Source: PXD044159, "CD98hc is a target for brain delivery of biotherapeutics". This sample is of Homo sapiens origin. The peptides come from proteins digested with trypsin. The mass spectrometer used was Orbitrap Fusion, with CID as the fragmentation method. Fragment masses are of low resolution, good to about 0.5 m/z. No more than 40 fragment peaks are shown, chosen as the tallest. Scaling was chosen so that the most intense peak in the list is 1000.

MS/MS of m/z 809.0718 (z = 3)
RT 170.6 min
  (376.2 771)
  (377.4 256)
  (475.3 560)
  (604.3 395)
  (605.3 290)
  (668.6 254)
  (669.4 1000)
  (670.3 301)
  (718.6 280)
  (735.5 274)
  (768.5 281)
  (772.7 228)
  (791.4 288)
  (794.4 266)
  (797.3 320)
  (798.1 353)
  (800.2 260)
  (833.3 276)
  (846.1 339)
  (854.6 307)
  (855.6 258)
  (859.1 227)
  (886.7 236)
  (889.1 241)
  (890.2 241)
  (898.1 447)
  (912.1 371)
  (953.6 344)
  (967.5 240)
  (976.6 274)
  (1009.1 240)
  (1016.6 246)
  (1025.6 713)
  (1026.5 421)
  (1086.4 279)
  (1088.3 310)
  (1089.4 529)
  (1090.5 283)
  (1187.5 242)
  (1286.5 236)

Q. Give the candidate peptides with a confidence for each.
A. SLDSDLSDGPVTVQEFMEVK(tmt)
How sure: high, 99%

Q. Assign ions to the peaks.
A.
- y1, 376.2
- b19^2, 1025.6
- y2, 475.3
- y14^2, 898.1
- y3, 604.3
- b16^2, 846.1
- y12^2, 797.3
- y13^2, 854.6
- y11^2, 768.5
- b11, 1086.4
- b8, 833.3
- y4, 735.5
- b19-18^2, 1016.6
- b12, 1187.5
- y14-18^2, 889.1
- b13, 1286.5
- b15^2, 772.7

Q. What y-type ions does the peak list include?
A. y1, y2, y3, y4, y11, y12, y13 and y14.

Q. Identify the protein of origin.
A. ARF GTPase-activating protein GIT2 (GIT2, Q14161), residues 415 to 434.

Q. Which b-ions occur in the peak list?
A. b8, b11, b12, b13, b15, b16 and b19.

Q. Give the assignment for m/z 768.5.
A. The peak at m/z 768.5 is the ion y11^2, which here means the last 11 residues (PVTVQEFMEVK), charge 2+.